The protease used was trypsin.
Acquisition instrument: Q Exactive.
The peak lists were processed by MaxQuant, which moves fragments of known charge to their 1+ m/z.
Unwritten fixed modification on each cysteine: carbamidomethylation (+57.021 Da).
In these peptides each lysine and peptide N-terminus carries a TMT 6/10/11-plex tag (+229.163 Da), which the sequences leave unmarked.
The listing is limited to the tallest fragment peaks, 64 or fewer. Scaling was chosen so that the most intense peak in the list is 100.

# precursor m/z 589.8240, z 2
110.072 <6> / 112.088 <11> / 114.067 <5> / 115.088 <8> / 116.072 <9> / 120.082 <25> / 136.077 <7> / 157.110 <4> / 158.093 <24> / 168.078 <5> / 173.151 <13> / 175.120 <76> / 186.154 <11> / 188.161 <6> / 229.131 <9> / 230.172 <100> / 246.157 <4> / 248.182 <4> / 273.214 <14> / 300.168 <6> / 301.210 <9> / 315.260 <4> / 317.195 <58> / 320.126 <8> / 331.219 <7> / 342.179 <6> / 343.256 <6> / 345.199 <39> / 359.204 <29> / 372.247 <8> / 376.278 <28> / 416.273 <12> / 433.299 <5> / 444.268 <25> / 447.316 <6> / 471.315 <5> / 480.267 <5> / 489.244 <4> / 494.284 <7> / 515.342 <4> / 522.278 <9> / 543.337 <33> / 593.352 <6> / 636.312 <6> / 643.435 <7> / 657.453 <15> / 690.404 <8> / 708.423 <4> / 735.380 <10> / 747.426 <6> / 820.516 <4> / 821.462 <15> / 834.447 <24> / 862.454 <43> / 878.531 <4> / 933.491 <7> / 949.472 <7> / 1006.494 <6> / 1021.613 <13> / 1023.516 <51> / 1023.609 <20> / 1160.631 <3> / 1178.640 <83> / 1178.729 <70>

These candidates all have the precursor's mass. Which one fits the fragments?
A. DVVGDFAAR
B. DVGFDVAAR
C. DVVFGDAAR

C: DVVFGDAAR. How many b and y ions match? 11 for A, 9 for B and 14 for C.

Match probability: 99%
Interpreted peaks:
y(1) 175.120
y(2) 246.157
y(3) 317.195
y(5) 489.244
y(6) 636.312
y(7) 735.380
y(8) 834.447
b(1) 345.199
b(2) 444.268
b(3) 543.337
b(4) 690.404
b(5) 747.426
b(6) 862.454
b(7) 933.491
y(1)-18 157.110
y(1)-17 158.093
y(2)-17 229.131
y(3)-17 300.168
a(2) 416.273
a(3) 515.342
parent 1178.640
int. FGD 320.126
imm. R-17 112.088
imm. F 120.082
tag ion 230.172